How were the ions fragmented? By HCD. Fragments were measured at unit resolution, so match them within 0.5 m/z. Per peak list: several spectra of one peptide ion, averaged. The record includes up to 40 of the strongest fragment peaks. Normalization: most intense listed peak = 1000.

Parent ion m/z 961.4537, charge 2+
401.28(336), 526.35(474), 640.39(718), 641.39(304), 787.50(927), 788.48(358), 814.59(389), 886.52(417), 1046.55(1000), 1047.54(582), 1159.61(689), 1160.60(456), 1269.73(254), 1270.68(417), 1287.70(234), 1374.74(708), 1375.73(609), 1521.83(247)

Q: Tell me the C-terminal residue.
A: Residue: lysine (K).

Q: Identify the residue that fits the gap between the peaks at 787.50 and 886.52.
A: A difference of 99.02 is observed; it matches valine (V), residue mass 99.07.

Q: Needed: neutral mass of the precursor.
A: 1920.893 Da; that is (m/z − 1.00728) times 2.

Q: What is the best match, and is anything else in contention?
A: GLETFSQLC[Carbamidomethyl]VFNYDTK, 0.99

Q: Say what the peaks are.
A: 526.35 [y4], 640.39 [y5], 787.50 [y6], 886.52 [y7], 1046.55 [y8], 1159.61 [y9], 1287.70 [y10], 1374.74 [y11], 1521.83 [y12], 401.28 [b4], 1269.73 [y10-H2O], 1270.68 [y10-NH3], 641.39 [y5 13C], 788.48 [y6 13C], 1047.54 [y8 13C], 1160.60 [y9 13C], 1375.73 [y11 13C]